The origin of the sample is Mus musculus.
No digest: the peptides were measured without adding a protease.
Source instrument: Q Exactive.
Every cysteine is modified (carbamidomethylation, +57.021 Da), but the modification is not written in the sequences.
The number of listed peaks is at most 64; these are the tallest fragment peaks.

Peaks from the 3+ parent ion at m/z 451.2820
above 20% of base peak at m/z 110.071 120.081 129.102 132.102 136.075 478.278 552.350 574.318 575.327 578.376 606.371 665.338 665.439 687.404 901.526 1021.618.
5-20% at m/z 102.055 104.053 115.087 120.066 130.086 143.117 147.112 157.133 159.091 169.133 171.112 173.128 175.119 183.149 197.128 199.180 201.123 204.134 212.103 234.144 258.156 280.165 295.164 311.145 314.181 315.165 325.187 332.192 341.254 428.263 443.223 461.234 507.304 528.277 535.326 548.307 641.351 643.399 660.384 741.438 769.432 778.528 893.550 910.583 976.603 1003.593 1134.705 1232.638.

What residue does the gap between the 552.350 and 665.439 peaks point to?
The two peaks differ by 113.089; this matches leucine or isoleucine (L/I), residue mass 113.084.

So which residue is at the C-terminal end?
Lysine [K].

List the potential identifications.
  KIVPNILLEQGK - high

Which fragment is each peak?
102.055 -> imm(E), 129.102 -> y1-H2O, 130.086 -> y1-NH3, 147.112 -> y1, 204.134 -> y2, 314.181 -> y3-H2O, 315.165 -> y3-NH3, 325.187 -> int. PNI, 332.192 -> y3, 341.254 -> b3, 443.223 -> y4-H2O, 461.234 -> y4, 535.326 -> b5-NH3, 552.350 -> b5, 574.318 -> y5, 665.439 -> b6, 687.404 -> y6

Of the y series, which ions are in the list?
y1, y2, y3, y4, y5 and y6.